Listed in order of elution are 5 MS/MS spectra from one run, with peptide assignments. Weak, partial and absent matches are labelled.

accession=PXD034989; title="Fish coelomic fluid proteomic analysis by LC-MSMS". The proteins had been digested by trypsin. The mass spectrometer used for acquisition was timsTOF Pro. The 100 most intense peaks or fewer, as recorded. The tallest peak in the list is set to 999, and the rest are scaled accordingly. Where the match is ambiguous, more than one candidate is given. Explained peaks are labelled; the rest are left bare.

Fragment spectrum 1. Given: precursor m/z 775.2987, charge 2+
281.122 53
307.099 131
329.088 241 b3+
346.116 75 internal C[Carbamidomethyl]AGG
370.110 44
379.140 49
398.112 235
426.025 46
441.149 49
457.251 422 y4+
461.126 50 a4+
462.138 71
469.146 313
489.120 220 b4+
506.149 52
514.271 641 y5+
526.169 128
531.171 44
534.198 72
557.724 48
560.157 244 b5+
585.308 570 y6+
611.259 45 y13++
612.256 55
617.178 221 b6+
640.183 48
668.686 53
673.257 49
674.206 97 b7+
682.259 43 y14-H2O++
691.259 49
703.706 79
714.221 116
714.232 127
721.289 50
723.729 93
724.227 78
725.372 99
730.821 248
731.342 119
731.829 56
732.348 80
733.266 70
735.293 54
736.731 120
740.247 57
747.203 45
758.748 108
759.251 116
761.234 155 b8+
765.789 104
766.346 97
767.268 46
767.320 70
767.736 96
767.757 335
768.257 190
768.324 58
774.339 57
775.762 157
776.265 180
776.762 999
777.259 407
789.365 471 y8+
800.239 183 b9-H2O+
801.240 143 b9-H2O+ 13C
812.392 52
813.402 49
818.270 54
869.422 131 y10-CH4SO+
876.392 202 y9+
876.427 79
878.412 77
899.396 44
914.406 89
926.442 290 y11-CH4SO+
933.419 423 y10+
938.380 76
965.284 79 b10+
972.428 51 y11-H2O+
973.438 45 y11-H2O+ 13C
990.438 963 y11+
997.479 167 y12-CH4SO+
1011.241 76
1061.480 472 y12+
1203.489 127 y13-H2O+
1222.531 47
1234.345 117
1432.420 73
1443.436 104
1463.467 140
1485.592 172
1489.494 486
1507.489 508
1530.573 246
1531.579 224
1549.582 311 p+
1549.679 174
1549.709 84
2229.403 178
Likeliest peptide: [Gln->pyro-Glu]-QGC[Carbamidomethyl]C[Carbamidomethyl]AGGSGM[Oxidation]AGPGQR [confident, 99%]
Chemical formula: C57H92N22O23S3
Order taken from the database: Q1-C3, G9-M10, P13-R16

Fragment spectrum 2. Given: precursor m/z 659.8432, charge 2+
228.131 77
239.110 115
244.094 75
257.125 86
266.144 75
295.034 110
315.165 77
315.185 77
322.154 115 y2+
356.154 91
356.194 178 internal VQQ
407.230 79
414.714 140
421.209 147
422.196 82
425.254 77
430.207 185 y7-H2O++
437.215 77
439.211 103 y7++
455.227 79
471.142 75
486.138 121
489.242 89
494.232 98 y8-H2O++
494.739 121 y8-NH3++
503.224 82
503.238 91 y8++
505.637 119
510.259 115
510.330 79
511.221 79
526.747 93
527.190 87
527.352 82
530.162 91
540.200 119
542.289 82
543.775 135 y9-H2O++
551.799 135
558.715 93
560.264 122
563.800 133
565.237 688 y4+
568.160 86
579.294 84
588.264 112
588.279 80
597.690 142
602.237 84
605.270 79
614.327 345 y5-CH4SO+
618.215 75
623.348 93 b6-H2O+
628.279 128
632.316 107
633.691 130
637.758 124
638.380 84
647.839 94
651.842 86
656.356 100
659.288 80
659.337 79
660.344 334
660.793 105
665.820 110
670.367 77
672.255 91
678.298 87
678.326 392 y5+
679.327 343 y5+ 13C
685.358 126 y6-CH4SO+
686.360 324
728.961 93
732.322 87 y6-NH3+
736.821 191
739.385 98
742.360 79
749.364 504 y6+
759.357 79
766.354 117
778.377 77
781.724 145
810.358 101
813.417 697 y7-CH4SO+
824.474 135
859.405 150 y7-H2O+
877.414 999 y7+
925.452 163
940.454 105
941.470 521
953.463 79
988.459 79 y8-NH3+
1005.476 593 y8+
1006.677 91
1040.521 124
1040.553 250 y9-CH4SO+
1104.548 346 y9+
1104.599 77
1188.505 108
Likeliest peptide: TIVQQALQDM[Oxidation]R [confident, 99%]
Chemical formula: C54H95N17O19S
Order taken from the database: T1-I2, Q8-D9, M10-R11

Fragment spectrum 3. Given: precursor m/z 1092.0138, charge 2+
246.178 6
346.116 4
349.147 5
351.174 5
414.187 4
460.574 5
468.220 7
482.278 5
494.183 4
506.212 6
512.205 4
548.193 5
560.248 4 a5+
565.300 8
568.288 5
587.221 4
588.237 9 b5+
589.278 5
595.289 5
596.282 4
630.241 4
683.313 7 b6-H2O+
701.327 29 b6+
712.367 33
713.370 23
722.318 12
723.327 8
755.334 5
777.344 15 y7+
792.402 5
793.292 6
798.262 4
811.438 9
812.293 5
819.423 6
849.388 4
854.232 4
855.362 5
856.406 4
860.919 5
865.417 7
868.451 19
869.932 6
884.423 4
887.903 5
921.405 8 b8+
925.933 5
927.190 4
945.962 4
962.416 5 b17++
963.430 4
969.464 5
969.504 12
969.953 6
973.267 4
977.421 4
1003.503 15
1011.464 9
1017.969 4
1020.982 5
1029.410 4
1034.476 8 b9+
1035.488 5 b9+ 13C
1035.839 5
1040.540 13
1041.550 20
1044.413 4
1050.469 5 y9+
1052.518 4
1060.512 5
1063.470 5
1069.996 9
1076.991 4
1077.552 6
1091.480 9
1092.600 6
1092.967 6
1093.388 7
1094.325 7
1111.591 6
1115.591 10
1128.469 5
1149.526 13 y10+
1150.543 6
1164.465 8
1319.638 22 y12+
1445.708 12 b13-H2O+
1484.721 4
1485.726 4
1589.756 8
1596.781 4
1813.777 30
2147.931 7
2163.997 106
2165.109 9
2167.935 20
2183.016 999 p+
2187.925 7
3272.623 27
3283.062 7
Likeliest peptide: ESSHFIYGIVSWGDQC[Carbamidomethyl]GLK [possible, 60%]
Probable second peptide in the scan: VFSNFGSGYNAATGVFTAM[Oxidation]VK/2 at m/z 1092.52, with 565.300 -> y5+ | 595.289 -> b5+ | 712.367 -> y6+ | 811.438 -> y7+ | 969.504 -> y9+ | 1040.540 -> y10+ | 1589.756 -> y16+

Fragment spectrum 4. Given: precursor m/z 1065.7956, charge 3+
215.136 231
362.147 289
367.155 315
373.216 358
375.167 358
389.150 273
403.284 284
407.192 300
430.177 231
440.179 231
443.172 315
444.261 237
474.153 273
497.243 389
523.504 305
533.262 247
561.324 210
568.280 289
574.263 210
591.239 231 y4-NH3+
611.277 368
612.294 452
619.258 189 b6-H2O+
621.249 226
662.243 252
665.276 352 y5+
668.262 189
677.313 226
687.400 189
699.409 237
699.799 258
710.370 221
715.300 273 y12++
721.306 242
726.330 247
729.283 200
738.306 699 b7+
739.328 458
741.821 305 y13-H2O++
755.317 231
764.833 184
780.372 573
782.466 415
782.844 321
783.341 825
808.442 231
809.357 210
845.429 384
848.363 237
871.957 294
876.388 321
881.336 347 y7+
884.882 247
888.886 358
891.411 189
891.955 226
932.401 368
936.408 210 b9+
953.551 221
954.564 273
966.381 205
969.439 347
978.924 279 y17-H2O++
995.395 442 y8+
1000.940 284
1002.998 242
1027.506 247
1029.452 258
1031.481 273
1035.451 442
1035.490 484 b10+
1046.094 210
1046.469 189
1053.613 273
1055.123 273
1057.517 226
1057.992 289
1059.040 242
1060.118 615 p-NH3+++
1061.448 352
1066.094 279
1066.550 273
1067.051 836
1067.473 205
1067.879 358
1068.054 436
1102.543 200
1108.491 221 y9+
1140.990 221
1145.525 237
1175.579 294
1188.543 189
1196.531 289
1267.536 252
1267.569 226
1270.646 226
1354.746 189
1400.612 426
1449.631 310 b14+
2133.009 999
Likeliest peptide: M[Oxidation]GTAM[Oxidation]LTPTVEGDLDMAYASLNTDGSC[Carbamidomethyl]WR [probable, 90%]
Chemical formula: C132H207N35O49S4
Order taken from the database: M1-T7, P8-T9, E11-L14, D15-A17, Y18-S20, T23-D24, G25-R29

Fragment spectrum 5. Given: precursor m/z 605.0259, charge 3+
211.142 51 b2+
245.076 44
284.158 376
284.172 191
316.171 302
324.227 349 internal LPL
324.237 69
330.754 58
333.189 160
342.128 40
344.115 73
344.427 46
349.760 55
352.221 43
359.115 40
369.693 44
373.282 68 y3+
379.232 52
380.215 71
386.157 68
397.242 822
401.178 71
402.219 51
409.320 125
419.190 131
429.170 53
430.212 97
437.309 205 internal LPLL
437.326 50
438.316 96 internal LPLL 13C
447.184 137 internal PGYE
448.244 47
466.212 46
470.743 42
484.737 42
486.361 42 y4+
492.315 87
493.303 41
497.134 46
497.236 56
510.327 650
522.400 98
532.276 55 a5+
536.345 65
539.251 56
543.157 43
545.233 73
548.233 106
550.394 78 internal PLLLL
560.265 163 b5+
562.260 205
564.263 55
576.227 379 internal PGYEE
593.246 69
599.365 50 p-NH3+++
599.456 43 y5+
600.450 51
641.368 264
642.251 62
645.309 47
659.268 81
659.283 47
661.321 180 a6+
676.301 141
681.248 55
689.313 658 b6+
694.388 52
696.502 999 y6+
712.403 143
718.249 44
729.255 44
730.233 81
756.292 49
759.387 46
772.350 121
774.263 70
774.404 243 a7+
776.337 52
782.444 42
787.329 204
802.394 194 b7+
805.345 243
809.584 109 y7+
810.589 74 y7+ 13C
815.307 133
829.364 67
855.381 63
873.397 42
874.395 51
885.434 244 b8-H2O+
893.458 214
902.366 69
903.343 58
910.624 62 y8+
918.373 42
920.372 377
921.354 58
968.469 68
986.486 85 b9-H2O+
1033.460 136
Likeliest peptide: LPGYEEITTLPLLLLK [confident, 99%]
Chemical formula: C87H145N17O24
Order taken from the database: L1-P2, G3-E5, L14-K16